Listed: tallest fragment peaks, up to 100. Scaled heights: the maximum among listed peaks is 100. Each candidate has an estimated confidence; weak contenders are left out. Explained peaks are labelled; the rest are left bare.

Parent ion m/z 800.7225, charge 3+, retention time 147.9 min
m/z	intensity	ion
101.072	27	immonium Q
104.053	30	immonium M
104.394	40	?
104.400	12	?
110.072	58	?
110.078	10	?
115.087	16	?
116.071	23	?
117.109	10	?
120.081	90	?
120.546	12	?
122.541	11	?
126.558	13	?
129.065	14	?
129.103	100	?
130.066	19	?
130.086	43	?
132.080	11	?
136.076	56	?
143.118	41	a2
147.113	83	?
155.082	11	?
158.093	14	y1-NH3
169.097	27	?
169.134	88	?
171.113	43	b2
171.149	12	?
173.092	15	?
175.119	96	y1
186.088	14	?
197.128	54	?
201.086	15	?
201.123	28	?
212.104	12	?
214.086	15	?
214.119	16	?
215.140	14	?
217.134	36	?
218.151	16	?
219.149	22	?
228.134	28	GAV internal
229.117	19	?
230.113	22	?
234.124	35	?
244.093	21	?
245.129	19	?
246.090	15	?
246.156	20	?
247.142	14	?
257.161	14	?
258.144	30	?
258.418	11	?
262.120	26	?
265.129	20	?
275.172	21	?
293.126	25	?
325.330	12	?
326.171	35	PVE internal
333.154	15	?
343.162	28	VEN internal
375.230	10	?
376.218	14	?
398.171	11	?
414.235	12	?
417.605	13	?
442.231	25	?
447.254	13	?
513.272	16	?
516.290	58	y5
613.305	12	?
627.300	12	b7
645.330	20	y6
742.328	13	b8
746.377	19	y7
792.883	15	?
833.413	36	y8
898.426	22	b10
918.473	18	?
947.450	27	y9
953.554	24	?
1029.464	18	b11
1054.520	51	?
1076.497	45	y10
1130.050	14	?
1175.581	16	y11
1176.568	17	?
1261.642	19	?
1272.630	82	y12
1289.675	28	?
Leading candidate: AVEAGQADVGMVPVENSTEGAVNR
How sure: high
Formula: C98H162N30O38S; Calculated mass: 2399.1387 Da; Precursor mass error: +2.9 ppm; Matched intensity: 30%; Cleavages seen: 14 of 23; Organism: Bordetella bronchiseptica; Observed mass: 2399.146 Da; Order not fixed by the main ion series: A1-V2, E3-A7, V9-G10, G20-N23

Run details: The sample under study is from Bordetella bronchiseptica. Conditions of this sample: material: cells; medium: Stainer-Scholte medium. The proteins had been digested by trypsin. The spectra were recorded on Q Exactive.